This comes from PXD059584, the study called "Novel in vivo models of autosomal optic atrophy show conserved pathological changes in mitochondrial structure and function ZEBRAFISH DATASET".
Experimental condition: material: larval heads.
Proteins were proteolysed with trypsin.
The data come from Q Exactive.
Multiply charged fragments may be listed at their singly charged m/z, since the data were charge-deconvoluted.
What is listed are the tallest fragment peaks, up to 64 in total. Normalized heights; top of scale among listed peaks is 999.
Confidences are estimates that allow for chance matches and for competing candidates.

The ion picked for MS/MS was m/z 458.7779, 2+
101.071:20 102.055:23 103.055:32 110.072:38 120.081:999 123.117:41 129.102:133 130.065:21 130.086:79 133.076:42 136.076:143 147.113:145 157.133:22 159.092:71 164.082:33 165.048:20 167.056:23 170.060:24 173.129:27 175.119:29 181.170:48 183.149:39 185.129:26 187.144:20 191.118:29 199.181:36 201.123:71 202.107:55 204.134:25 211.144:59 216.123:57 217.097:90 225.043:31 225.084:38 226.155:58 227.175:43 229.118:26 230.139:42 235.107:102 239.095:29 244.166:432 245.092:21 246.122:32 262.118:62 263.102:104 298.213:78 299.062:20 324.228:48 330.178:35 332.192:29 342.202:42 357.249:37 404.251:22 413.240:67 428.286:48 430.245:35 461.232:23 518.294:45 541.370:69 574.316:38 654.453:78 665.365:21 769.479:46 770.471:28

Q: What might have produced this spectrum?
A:
1. FDILALPK (confidence 99%)

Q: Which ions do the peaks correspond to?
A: 147.113 y1, 244.166 y2, 357.249 y3, 428.286 y4, 541.370 y5, 654.453 y6, 769.479 y7, 263.102 b2, 129.102 y1-18, 130.086 y1-17, 226.155 y2-18, 245.092 b2-18, 235.107 a2, 157.133 internal LA-28, 183.149 internal LP-28, 185.129 internal LA, 199.181 internal IL-28, 201.123 internal DI-28, 211.144 internal LP, 227.175 internal IL, 229.118 internal DI, 298.213 internal ILA, 342.202 internal DIL, 413.240 internal DILA, 120.081 F immonium

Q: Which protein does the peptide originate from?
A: Uncharacterized protein (LOC100535760, A0AC58GL11), residues 400 to 407.